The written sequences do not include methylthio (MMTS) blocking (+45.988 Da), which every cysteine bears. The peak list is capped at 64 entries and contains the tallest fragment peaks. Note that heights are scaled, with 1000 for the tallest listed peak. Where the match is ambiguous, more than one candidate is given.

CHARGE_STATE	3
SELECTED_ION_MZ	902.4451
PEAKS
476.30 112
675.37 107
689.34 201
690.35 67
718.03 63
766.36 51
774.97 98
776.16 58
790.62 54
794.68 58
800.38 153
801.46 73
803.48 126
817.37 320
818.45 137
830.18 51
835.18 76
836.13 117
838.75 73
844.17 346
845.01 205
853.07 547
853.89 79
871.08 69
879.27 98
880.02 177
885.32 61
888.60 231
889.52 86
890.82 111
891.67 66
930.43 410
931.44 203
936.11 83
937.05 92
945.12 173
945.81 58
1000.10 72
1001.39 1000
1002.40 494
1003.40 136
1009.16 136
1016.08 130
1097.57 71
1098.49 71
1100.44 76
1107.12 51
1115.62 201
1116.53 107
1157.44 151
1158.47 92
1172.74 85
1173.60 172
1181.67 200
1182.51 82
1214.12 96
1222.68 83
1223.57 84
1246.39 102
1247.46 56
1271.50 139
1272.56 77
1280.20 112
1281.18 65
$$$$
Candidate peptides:
1. SKQPAYTNQDLGMNGVAIQNVDVDK	99%
Modified residues: none | Chemical formula: C114H185N33O41S | Monoisotopic mass: 2704.3126 Da | Error: +0.3 ppm | Matched intensity: 70% | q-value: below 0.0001
Explained peaks: 1001.39 = y(9); 853.07 = b(16)++; 1002.40 = y(9) 13C; 930.43 = y(8); 844.17 = y(16)++ or b(16)-H2O++; 817.37 = y(7); 888.60 = b(17)++; 931.44 = y(8) 13C; 689.34 = y(6); 1115.62 = b(21)++; 1181.67 = y(22)++; 945.12 = b(18)++; 800.38 = y(7)-NH3; 1157.44 = y(11); 818.45 = y(7) 13C; 1009.16 = b(19)++; 1016.08 = y(19)++; 803.48 = b(15)++; 476.30 = y(4); 1280.20 = b(24)++; 675.37 = b(6); 1246.39 = b(11); 774.97 = b(14)++; 1158.47 = y(11) 13C; 936.11 = b(18)-H2O++; 1222.68 = b(23)++; 1100.44 = y(10); 801.46 = y(7)-NH3 13C; 1000.10 = b(19)-H2O++; 1097.57 = y(20)++; 690.35 = y(6) 13C; 718.03 = b(13)++; 1247.46 = b(11) 13C

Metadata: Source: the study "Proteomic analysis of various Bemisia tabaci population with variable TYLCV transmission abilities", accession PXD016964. The sample was obtained from Bemisia tabaci. Recorded for this sample: material: whole adult insects; medium: cotton seedlings. Protease: trypsin. Spectrometer: LTQ Orbitrap Velos. MS2 resolution: low (0.5 m/z tolerance).